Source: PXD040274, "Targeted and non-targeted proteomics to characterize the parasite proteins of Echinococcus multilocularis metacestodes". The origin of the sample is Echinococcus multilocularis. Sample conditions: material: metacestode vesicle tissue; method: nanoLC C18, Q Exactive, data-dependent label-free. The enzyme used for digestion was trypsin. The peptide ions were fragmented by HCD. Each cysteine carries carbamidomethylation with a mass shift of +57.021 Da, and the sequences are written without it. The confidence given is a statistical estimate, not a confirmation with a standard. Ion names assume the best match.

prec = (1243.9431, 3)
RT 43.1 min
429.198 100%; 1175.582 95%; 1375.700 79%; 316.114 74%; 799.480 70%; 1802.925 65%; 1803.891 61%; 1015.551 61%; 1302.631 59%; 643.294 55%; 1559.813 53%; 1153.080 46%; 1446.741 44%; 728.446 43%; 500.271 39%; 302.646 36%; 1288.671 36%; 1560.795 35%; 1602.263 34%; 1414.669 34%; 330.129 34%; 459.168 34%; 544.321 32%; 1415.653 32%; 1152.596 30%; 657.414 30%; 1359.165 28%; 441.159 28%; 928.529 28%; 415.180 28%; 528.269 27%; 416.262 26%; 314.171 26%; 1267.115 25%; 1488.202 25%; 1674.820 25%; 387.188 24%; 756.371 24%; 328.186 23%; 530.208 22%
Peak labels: 314.17 b3 | 316.11 int. AED | 328.19 int. VDL | 330.13 int. DVD | 387.19 int. DLAS | 415.18 int. AEDV | 416.26 y3 | 429.20 b4 | 500.27 a5 | 528.27 b5 | 544.32 y4 | 643.29 b6 | 657.41 y5 | 728.45 y6 | 756.37 b7 | 799.48 y7 | 928.53 y8 | 1015.55 y9 | 1152.60 y22 2+ | 1175.58 y10 | 1267.12 y24 2+ | 1288.67 y11 | 1302.63 y25 2+ | 1359.17 y26 2+ | 1375.70 y12 | 1446.74 y13 | 1559.81 y14 | 1802.93 y17
Candidate: LAEDVDLEQIANDAHGHVGADLASLCSEAALQQIR
ID confidence: 99%
Modifications: only the fixed ones; Chemical formula: C156H253N47O57S; Mass error: +0.3 ppm; Matched intensity: 75%; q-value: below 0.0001; Protein match: vesicle-fusing ATPase (EmuJ_000471600, A0A068XZ47); Location: 383-417; Species: Echinococcus multilocularis; Neutral mass: 3728.807 Da